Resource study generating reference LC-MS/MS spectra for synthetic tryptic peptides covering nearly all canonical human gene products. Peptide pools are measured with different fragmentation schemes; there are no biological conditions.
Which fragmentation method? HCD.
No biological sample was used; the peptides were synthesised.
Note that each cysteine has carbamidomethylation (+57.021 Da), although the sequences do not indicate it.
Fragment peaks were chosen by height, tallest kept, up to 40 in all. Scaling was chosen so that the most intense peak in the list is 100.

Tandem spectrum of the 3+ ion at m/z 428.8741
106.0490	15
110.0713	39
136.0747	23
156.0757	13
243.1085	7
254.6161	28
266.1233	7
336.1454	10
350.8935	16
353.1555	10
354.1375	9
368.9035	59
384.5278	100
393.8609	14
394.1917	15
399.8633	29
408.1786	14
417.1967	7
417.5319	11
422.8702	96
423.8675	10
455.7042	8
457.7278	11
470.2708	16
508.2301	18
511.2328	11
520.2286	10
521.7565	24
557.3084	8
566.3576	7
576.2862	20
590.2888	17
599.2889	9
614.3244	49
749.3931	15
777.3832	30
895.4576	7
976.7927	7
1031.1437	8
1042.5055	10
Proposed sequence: ARLESGYHQHS
Posterior probability: 0.99
Could also be: none in contention
Modified residues: none
Formula: C54H81N19O18
Monoisotopic mass: 1283.6007 Da
Mass error: -0.2 ppm
Explained intensity: 57%
Bonds covered: 7 of 10
Precursor neutral mass: 1283.600 Da
Residues whose order the peaks leave open: A1-E4
What each peak is:
mz,ion
106.0490,y1
110.0713,H immonium
136.0747,Y immonium
243.1085,y2
254.6161,y4++
266.1233,internal HQ
336.1454,y5++
353.1555,y3-H2O
354.1375,y3-NH3
408.1786,y7++
422.8702,precursor-H2O+++
457.7278,b8++
470.2708,b4
508.2301,y4
520.2286,y9-H2O++
521.7565,b9++
557.3084,b5
590.2888,b10++
614.3244,b6
749.3931,a7
777.3832,b7
1042.5055,b9